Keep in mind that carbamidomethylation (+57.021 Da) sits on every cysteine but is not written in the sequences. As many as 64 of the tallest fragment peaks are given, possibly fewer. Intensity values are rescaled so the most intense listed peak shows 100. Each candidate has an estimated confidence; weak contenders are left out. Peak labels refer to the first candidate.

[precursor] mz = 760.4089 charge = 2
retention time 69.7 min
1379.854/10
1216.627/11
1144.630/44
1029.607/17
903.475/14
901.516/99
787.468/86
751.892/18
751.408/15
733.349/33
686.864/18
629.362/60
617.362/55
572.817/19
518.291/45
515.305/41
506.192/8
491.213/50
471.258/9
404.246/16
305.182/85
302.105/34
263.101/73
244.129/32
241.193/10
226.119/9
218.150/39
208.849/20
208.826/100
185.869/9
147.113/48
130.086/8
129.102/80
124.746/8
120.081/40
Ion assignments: [(120.081, "immonium F"), (129.102, "y1-H2O"), (130.086, "y1-NH3"), (147.113, "y1"), (218.150, "y2"), (244.129, "int(DK)"), (263.101, "b2"), (305.182, "y3"), (404.246, "y4"), (471.258, "int(IDKN)"), (491.213, "b4"), (515.305, "y10++"), (518.291, "y5"), (572.817, "y11++"), (617.362, "y6"), (629.362, "y12++"), (686.864, "y13++"), (733.349, "b6"), (751.408, "prec-H2O++"), (751.892, "prec-NH3++"), (787.468, "y8"), (901.516, "y9"), (1029.607, "y10"), (1144.630, "y11")]
Interpretation: FDIDKNGIVNVSAK
Confidence in the match: 99%
PTMs: none | Calculated monoisotopic mass: 1518.8042 Da | Mass error: -0.6 ppm | Bonds covered: 12 of 13 | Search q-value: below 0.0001 | Observed mass: 1518.803 Da | Order taken from the database: G7-I8

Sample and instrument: The sample: organism: Liquorilactobacillus hordei; strain: TMW 1.1822; material: whole culture cells; treatment: none (single culture); time: 10 hour; medium: water kefir medium. Digestion enzyme: trypsin. Instrument and fragmentation method: Q Exactive HF, HCD.